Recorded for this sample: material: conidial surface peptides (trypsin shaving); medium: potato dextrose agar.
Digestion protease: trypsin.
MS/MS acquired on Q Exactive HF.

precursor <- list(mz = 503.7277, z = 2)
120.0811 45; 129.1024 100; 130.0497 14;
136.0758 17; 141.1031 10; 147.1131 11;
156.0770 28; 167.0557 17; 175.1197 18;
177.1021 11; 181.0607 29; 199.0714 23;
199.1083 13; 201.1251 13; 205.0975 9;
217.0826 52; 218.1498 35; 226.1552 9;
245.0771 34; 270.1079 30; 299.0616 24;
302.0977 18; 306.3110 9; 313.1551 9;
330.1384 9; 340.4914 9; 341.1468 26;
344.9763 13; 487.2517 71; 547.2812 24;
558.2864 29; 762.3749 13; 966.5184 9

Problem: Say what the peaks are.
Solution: 147.1131 is y1 | 218.1498 is y2 | 487.2517 is y5 | 558.2864 is y6 | 762.3749 is y8 | 245.0771 is b2 | 302.0977 is b3 | 129.1024 is y1-H2O | 201.1251 is y2-NH3 | 217.0826 is a2 | 177.1021 is int. GF-CO | 205.0975 is int. GF | 270.1079 is int. PGD | 341.1468 is int. APGD | 120.0811 is imm. F

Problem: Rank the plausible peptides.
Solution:
  DEGFAPGDAK (99%)

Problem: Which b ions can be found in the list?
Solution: b2 and b3.

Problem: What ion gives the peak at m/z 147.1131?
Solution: The peak at m/z 147.1131 is assigned to y1, which represents the last residue (K), charge 1+.

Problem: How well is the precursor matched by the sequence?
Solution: With a calculated m/z of 503.7274, the error comes to +0.5 ppm.